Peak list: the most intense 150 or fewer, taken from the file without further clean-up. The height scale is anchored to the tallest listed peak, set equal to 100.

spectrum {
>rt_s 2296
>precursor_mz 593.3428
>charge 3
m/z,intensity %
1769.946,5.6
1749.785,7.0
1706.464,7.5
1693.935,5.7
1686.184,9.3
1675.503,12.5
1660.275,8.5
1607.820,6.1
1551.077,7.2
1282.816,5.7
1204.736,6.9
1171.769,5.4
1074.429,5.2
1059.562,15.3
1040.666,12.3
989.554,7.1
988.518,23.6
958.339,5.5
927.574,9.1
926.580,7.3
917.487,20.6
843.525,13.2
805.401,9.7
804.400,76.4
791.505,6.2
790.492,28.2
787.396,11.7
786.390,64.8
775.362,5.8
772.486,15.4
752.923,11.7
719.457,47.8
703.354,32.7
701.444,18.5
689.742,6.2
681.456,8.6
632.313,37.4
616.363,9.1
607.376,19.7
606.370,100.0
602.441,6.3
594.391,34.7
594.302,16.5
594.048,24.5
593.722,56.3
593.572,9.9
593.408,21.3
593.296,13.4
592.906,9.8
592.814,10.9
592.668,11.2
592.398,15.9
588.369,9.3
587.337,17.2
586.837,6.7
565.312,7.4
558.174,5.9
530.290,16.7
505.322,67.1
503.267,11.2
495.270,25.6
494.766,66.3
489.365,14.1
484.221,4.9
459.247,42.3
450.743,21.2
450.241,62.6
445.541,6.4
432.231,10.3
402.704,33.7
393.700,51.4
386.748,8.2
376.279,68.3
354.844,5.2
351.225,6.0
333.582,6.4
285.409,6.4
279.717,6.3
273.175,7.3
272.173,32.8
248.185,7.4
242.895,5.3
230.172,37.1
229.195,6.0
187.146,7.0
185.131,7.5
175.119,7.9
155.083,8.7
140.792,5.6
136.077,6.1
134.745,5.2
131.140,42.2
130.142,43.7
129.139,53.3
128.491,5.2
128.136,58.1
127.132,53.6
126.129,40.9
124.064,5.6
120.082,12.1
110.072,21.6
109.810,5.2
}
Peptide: [+229.1629]-SDAEATLAALTEK[+229.1629], probability 99%
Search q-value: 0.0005
Observed mass: 1777.007 Da
Residues the ladder does not order: S1-D2
Interpreted peaks: reporter (126.129), reporter (127.132), reporter (128.136), reporter (129.139), reporter (130.142), reporter (131.140), internal LA (185.131), intact tag (230.172), y4-H2O^2 (351.225), y1 (376.279), y5-H2O^2 (386.748), b2 (432.231), b3 (503.267), y2 (505.322), p-H2O^3 (587.337), y3 (606.370), y3 M+1 (607.376), b4 (632.313), y4-H2O (701.444), b5 (703.354), y4 (719.457), y5-H2O (772.486), b6-H2O (786.390), b6-H2O M+1 (787.396), y5 (790.492), b6 (804.400), b6 M+1 (805.401), y6-H2O (843.525), b7 (917.487), b8 (988.518), b9 (1059.562)

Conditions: The proteins had been digested by trypsin. Fragmentation technique: HCD.